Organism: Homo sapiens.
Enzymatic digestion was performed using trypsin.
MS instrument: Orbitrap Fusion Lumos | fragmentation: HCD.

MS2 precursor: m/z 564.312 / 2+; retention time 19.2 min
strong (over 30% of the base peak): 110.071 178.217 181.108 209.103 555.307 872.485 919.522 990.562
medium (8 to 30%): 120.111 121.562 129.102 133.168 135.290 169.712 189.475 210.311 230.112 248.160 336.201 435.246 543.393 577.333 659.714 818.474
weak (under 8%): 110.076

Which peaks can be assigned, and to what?
- 110.07: immonium H
- 129.10: y1-H2O
- 181.11: a2
- 209.10: b2
- 248.16: y2
- 555.31: precursor-H2O(2+)
- 577.33: y4
- 818.47: y6
- 919.52: y7
- 990.56: y8

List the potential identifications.
1) HATLQK[GG]STK	almost certain